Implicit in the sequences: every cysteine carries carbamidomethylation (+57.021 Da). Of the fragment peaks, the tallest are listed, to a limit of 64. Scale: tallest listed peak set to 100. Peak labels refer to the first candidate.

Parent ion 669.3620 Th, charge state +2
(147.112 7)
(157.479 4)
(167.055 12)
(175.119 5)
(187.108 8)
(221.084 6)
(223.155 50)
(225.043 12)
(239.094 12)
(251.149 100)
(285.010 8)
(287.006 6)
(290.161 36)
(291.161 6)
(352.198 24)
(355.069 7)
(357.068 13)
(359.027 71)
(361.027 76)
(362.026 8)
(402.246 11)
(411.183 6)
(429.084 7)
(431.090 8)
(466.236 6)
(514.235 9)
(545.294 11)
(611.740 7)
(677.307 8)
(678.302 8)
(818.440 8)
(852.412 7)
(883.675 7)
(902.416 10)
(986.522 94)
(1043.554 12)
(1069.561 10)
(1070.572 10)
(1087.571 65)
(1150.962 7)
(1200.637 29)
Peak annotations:
y1 +R: 175.119
y3 +IN: 402.246
y7: 818.440
y9 +PA: 986.522
y10 +T: 1087.571
b2 +HL: 251.149
b3 +T: 352.198
y10-H2O: 1069.561
a2: 223.155
y10-H2O isotope: 1070.572
Possible sequences:
1) HLTPATISDINR | 0.99
Mods: none; Theoretical neutral mass: 1336.7099 Da; Precursor error: -0.3 ppm; Cleavages seen: 5 of 11; Protein match: Glutathione S-transferase family protein (gst, Q6MIC7); Residues whose order the peaks leave open: H1-L2, P4-A5, T6-D9, I10-N11

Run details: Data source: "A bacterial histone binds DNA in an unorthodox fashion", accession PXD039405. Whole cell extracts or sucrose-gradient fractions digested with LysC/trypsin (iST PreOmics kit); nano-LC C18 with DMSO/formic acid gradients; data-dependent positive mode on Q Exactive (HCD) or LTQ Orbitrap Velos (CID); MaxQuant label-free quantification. Sample conditions: organism: Bdellovibrio bacteriovorus; material: cells; extract: whole cell extract; method: Q Exactive, HCD, 120 min gradient. The proteins had been digested by trypsin. Fragmentation type: HCD.